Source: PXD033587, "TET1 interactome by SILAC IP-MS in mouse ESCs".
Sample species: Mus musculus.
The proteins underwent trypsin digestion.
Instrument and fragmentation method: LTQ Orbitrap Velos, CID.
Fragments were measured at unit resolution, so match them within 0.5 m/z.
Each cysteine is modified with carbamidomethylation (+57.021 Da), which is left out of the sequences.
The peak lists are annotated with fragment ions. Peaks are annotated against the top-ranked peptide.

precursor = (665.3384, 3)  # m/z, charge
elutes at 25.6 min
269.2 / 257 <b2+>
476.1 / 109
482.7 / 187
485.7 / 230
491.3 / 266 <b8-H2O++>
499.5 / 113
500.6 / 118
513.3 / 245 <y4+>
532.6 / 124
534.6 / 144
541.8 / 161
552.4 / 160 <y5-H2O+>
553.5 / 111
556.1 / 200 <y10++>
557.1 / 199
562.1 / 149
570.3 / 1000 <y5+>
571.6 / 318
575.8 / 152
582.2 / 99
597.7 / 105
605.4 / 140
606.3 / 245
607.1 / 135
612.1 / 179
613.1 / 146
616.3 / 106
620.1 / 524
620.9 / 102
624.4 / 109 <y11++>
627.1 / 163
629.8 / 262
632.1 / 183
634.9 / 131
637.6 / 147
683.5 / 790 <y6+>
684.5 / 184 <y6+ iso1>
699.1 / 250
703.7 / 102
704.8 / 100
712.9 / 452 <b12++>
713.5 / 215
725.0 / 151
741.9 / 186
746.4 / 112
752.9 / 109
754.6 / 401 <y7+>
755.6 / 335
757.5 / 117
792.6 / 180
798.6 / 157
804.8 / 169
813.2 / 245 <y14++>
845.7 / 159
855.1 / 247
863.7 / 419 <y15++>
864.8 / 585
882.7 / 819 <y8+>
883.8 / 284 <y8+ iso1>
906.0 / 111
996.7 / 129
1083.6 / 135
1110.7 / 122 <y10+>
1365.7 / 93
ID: MHTTFEHDIQALGTQVR(+10) [confident, 99%]
Formula: C79[13C]6H134N22[15N]4O27S | Precursor mass error: +11.0 ppm | Share of listed intensity explained: 41% | From protein: Spectrin beta chain, non-erythrocytic 1 (Sptbn1, Q62261) | Species: Mus musculus | Neutral mass: 1992.993 Da | Order taken from the database: M1-H2, T4-E6, D8-I9, T14-R17